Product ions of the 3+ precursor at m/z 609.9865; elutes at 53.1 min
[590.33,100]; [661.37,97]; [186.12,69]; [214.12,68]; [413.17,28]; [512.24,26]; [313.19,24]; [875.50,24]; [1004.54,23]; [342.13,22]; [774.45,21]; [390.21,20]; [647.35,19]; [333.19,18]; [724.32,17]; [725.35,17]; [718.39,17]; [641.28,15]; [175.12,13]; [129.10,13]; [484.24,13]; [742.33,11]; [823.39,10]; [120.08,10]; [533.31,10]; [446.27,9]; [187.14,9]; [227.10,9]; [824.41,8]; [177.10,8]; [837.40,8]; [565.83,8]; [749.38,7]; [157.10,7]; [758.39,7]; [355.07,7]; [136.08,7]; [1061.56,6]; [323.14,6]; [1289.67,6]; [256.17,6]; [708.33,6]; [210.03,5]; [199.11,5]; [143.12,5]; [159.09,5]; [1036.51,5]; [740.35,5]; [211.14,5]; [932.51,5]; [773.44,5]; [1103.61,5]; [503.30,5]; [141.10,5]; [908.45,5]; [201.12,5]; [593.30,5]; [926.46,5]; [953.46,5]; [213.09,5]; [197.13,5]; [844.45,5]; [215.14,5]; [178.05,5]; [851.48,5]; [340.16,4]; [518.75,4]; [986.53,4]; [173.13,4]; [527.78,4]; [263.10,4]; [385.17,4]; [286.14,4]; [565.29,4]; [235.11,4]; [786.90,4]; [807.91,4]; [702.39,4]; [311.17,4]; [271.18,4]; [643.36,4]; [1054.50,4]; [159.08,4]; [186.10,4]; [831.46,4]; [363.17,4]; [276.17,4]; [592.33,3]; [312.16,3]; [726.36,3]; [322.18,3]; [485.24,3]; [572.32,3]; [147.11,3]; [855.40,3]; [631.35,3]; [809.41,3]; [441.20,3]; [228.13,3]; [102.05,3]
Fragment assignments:
m/z 175.12: y1
m/z 276.17: y2
m/z 333.19: y3
m/z 446.27: y4
m/z 533.31: y5
m/z 590.33: y6
m/z 661.37: y7
m/z 774.45: y8
m/z 875.50: y9
m/z 1004.54: y10
m/z 1103.61: y11
m/z 1289.67: y13
m/z 758.39: y15(2+)
m/z 807.91: y16(2+)
m/z 214.12: b2
m/z 313.19: b3
m/z 725.35: b7
m/z 824.41: b8
m/z 953.46: b9
m/z 1054.50: b10
m/z 572.32: y6-H2O
m/z 643.36: y7-H2O
m/z 322.18: y7-H2O(2+)
m/z 986.53: y10-H2O
m/z 749.38: y15-H2O(2+)
m/z 1036.51: b10-H2O
m/z 186.12: a2
m/z 159.08: internal GT
m/z 173.13: internal SL-CO
m/z 187.14: internal TL-CO
m/z 197.13: internal VP
m/z 199.11: internal PE-CO
m/z 201.12: internal SL
m/z 215.14: internal TL
m/z 227.10: internal PE
m/z 286.14: internal DAV
m/z 342.13: internal PED
m/z 413.17: internal PEDA
m/z 441.20: internal VPED
m/z 512.24: internal PEDAV
m/z 641.28: internal PEDAVE
m/z 102.05: E immonium
Likeliest peptide: (+57.02)-GVVPEDAVETLAGSLGTR
How sure: 0.60
Observed mass: 1826.938 Da

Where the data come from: Organism of origin: Mus musculus. Sample conditions: material: keratinocytes; genotype: Cre-inducible TurboID-MAP3K1 transgenic. Cleavage enzyme: trypsin. For these measurements the instrument was Orbitrap Eclipse and fragmentation was done by HCD.